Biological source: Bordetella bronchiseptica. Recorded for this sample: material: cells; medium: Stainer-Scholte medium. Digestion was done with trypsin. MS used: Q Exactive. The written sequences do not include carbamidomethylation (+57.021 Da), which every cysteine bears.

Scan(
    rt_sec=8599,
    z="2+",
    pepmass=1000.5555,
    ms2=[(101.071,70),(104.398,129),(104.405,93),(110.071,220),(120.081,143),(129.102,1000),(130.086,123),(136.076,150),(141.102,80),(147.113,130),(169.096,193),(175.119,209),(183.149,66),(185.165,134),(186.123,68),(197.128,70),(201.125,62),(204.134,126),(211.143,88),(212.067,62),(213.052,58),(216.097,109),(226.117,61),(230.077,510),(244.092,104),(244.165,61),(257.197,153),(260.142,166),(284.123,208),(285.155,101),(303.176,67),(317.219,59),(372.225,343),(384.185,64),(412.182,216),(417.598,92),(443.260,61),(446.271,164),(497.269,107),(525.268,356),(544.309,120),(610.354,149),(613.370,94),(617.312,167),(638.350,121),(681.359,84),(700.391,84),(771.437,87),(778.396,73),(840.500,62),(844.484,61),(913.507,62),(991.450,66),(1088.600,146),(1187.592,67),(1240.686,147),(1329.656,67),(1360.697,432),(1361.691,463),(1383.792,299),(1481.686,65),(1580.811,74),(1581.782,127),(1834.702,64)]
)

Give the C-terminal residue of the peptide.
The residue is lysine (K).

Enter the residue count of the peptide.
20 amino acid residues.

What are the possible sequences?
1. DNMKKPVVGFIAGVTAPAGK (very strong)

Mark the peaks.
imm F = 120.081, y1-H2O = 129.102, y1-NH3 = 130.086, y1 = 147.113, y2-H2O = 186.123, y2 = 204.134, b2-H2O = 212.067, b2-NH3 = 213.052, int(PAG) = 226.117, b2 = 230.077, y4 = 372.225, y5 = 443.260, y6 = 544.309, int(PVVGFI) = 613.370, b5 = 617.312, y8 = 700.391, y9 = 771.437, y12 = 1088.600, y15 = 1383.792